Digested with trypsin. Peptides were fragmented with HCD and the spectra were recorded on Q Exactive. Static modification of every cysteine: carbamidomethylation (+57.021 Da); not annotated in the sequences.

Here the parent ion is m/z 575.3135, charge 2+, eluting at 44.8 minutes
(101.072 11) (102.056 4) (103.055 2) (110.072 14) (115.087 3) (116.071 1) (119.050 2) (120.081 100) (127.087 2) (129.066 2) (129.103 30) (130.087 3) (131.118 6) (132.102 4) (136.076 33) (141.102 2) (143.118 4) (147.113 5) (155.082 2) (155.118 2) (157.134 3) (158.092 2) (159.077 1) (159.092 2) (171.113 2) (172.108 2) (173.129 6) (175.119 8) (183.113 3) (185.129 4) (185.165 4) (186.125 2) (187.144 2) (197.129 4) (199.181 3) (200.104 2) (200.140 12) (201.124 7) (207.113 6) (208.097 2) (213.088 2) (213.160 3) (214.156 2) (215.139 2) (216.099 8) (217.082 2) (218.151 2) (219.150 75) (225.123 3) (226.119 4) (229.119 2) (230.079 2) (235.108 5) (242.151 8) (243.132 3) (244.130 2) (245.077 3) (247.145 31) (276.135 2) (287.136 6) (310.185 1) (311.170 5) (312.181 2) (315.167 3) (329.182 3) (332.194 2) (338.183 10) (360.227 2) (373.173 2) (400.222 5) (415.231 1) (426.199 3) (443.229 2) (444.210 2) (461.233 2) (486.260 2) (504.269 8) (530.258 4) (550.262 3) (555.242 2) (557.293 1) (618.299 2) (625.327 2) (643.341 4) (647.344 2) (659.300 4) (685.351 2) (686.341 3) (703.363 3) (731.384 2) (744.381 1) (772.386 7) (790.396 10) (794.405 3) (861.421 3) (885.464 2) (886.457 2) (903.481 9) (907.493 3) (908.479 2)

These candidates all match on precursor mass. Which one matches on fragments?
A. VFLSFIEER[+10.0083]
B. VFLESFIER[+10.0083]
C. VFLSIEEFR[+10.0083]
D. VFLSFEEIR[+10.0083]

Option C: VFLSIEEFR[+10.0083].

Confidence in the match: 85%
Runners-up: FVLSQAKDEL (5%)
Annotated peaks under the best match: immonium E at 102.056, immonium F at 120.081, internal LS-CO at 173.129, internal LS-H2O at 183.113, y1 at 185.129, internal LS at 201.124, internal IE-CO at 215.139, a2 at 219.150, internal IE-H2O at 225.123, internal IE at 243.132, b2 at 247.145, y4-NH3++ at 287.136, y2-NH3 at 315.167, y2 at 332.194, b3 at 360.227, y3-H2O at 443.229, y3-NH3 at 444.210, y3 at 461.233, y5-H2O at 685.351, y5-NH3 at 686.341, y5 at 703.363, y6-H2O at 772.386, y6 at 790.396, y7-H2O at 885.464, y7-NH3 at 886.457, y7 at 903.481